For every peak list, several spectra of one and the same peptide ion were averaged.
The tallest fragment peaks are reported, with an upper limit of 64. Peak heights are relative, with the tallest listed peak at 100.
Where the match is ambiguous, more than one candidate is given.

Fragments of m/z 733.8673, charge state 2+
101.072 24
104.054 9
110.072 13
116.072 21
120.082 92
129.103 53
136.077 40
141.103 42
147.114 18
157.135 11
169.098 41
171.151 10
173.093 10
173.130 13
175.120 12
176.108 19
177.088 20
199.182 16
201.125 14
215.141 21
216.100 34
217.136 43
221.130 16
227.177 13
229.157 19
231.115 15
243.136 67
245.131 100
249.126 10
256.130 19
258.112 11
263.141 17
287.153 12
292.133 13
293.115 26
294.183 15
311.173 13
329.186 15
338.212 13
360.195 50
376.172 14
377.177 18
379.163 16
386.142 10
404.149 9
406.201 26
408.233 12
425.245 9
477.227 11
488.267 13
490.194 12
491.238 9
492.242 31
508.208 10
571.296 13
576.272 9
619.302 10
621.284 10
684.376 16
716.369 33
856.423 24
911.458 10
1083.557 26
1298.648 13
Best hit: PASQGGIGDLYNFK - 99%
Molecular formula: C66H99N17O21
Calculated mass: 1465.7201 Da
Matched intensity: 31%
Assigned peaks:
101.072  Q immonium
120.082  F immonium
129.103  y1-H2O
136.077  Y immonium
141.103  a2
147.114  y1
169.098  b2
256.130  b3
294.183  y2
571.296  y4
684.376  y5
856.423  y7
1083.557  y10
1298.648  y12

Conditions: Sample origin: Escherichia coli. For these spectra the fragmentation method was HCD.